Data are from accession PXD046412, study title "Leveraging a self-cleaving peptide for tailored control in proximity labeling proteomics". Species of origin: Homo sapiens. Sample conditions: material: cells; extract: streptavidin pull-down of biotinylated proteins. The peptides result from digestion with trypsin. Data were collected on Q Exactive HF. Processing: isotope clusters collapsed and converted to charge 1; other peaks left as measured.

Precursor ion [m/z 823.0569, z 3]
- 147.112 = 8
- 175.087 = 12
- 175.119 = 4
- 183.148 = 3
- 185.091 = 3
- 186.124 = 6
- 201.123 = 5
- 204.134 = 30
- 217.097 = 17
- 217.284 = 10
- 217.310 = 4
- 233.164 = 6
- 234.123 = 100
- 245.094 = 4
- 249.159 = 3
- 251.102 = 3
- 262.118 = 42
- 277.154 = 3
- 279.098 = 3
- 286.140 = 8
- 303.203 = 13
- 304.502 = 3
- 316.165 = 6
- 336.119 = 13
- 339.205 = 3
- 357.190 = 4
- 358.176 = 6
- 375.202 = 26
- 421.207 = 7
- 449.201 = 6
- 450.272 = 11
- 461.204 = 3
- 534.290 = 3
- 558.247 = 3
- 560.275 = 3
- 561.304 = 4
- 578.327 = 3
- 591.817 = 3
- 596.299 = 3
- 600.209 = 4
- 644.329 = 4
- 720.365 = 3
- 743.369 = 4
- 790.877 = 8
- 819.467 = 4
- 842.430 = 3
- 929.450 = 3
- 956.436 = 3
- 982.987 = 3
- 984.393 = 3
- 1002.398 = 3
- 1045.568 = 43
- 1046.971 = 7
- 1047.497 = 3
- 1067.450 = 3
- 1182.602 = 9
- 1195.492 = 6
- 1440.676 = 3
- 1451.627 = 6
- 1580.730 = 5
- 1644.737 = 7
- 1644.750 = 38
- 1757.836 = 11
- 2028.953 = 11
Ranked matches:
1. NFIGDYIGM[Oxidation]EEHPELQQFVGK	0.99
Precursor mass error: -1.5 ppm | Share of listed intensity explained: 71% | Bond coverage: 12 of 20 | Protein match: Unconventional myosin-Ie (MYO1E, Q12965) | Protein positions: 740-760 | Taxon: Homo sapiens | Measured neutral mass: 2466.149 Da | Order not shown by the fragments: N1-F2, G4-Y6, G8-E11, P13-E14, L15-Q16
Fragment ions: 147.112 is y1, 186.124 is y2-18, 204.134 is y2, 234.123 is a2, 245.094 is b2-17, 249.159 is int(YI-28), 251.102 is int(DY-28), 262.118 is b2, 277.154 is int(YI), 279.098 is int(DY), 286.140 is int(IGD), 303.203 is y3, 336.119 is int(GDY), 357.190 is b3-18, 358.176 is b3-17, 375.202 is b3, 449.201 is int(IGDY), 450.272 is y4, 561.304 is y5-17, 578.327 is y5, 591.817 is y10^2, 596.299 is int(PELQQ), 743.369 is int(PELQQF), 819.467 is y7, 1045.568 is y9, 1046.971 is y18^2, 1644.750 is y14, 1757.836 is y15, 2028.953 is y18-64